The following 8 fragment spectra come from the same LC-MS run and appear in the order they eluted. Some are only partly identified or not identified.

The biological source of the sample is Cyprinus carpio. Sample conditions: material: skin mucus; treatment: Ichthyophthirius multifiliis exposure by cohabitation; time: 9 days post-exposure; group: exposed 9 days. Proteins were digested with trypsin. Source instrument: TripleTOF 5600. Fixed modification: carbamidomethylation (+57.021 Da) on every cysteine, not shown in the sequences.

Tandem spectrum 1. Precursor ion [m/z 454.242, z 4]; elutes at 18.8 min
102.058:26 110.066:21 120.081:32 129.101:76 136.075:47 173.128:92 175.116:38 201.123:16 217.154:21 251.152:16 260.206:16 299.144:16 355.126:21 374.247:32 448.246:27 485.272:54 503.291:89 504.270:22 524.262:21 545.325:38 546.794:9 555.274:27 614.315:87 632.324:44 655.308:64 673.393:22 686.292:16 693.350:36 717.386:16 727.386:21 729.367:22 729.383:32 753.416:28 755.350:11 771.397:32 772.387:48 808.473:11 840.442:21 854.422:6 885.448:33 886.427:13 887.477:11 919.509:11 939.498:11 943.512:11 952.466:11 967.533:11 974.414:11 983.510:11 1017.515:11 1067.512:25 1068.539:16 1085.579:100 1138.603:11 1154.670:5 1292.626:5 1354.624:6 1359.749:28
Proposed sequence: KAASDVWVEVPENLTR, strong
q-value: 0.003
Order taken from the database: K1-A3, S4-V10, N13-T15
Annotated peaks: 175.116 y1; 503.291 y4; 632.324 y5; 729.383 y6; 772.387 y13++; 1085.579 b10; 485.272 y4-H2O; 614.315 y5-H2O; 939.498 y8-H2O; 555.274 b6-NH3; 1068.539 b10-NH3

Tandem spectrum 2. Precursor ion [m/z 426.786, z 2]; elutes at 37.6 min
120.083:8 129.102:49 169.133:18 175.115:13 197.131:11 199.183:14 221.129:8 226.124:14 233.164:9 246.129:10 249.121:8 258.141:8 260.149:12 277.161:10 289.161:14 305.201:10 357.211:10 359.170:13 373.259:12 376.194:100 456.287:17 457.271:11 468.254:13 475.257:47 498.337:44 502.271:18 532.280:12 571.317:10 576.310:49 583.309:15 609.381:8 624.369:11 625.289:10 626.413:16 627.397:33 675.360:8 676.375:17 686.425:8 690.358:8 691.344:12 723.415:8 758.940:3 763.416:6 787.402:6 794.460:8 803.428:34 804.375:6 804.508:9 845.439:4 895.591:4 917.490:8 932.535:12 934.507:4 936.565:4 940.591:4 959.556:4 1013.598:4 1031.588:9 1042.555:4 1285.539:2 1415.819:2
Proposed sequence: unknown

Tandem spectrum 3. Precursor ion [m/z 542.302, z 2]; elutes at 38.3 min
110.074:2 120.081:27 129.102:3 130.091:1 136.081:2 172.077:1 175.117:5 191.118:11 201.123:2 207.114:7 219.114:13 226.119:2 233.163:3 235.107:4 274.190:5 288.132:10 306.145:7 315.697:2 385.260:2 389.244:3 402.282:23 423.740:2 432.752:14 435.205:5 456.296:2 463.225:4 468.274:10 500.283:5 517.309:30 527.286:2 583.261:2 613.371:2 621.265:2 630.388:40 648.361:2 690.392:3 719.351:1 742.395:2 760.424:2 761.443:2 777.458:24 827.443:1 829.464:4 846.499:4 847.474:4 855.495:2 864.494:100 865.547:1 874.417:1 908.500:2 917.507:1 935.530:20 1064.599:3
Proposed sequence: FASFIDKVR via the M+1 peak, strong
Order taken from the database: none
Annotated peaks: 175.117 y1; 274.190 y2; 402.282 y3; 517.309 y4; 630.388 y5; 315.697 y5++; 777.458 y6; 864.494 y7; 432.752 y7++; 935.530 y8; 468.274 y8++; 219.114 b2; 306.145 b3; 908.500 b8; 385.260 y3-NH3; 500.283 y4-NH3; 613.371 y5-NH3; 760.424 y6-NH3; 846.499 y7-H2O; 847.474 y7-NH3; 423.740 y7-H2O++; 917.507 y8-H2O; 288.132 b3-H2O; 435.205 b4-H2O; 191.118 a2; 207.114 internal SF-CO; 235.107 internal SF; 120.081 Imm-F

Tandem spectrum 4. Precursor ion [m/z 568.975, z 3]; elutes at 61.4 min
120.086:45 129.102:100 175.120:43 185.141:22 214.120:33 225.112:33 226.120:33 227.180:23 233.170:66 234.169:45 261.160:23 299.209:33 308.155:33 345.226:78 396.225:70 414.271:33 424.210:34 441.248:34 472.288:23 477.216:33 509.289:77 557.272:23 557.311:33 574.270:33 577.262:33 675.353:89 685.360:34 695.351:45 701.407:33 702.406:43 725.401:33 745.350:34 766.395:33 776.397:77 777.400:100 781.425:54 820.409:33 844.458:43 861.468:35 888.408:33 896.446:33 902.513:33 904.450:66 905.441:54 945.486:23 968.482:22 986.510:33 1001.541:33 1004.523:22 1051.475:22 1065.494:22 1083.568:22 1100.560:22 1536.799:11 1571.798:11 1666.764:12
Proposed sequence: none found

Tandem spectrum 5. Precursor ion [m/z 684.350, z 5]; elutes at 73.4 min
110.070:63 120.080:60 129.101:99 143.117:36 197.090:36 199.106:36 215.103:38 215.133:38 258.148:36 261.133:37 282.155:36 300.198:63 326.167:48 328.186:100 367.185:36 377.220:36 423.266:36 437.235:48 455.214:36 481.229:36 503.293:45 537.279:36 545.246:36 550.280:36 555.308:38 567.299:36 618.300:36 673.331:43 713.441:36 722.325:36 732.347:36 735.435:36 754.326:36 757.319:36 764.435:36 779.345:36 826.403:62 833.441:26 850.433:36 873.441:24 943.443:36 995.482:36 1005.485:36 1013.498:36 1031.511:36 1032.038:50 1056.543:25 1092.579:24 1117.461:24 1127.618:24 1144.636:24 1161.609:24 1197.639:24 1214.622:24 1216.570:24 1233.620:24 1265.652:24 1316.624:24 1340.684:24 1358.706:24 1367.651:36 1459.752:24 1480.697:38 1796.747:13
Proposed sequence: [Acetyl]-ATLIGGPSAVM[Oxidation]QATPEVQKICDEIKHHAETK, strong
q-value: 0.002
Order taken from the database: A1-T2, I4-G6, P7-M11, Q12-T14, P15-K19, C21-D22, E23-K31
Annotated peaks: 1092.579 y9; 1367.651 y11; 1480.697 y12; 1031.511 y17++; 215.103 b2; 328.186 b3; 555.308 b6; 1056.543 b11; 129.101 y1-H2O; 567.299 y5-H2O; 833.441 y7-NH3; 732.347 y12-NH3++; 197.090 b2-H2O; 423.266 b4-H2O; 110.070 Imm-H

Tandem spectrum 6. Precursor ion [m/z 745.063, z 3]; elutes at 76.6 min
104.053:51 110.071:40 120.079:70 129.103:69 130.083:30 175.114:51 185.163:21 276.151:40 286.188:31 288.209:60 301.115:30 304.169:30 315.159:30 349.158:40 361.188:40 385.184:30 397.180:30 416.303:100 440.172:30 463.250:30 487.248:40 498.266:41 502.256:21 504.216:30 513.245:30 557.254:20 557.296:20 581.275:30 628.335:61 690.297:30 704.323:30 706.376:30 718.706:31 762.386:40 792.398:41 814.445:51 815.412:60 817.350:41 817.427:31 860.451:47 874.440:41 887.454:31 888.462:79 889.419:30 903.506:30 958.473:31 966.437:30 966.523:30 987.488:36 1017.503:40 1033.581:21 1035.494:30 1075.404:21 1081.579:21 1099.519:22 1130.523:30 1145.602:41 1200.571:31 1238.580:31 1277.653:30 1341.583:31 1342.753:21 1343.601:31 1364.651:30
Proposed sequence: no peptide assigned

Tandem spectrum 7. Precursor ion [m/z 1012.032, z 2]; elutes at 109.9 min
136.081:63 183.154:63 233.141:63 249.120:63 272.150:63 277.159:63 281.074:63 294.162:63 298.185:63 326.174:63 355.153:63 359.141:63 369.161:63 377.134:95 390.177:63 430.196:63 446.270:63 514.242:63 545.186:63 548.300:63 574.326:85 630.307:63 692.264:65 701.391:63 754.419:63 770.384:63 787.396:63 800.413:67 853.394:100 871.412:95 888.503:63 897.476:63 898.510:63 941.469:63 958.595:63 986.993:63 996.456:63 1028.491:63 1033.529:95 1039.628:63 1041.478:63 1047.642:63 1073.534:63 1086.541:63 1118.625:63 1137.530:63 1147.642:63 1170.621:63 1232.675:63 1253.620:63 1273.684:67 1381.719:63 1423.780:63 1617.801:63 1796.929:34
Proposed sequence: unidentified

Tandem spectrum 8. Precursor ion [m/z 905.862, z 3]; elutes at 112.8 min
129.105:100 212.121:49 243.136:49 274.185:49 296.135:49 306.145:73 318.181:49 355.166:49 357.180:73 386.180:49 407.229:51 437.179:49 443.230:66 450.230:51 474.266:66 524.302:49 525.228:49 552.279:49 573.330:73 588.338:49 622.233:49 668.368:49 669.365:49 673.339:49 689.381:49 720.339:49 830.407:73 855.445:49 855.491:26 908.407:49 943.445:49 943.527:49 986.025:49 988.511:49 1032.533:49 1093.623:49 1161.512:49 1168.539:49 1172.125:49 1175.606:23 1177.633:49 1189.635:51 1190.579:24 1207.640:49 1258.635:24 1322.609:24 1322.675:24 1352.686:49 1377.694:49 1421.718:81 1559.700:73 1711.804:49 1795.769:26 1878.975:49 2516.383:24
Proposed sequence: no confident match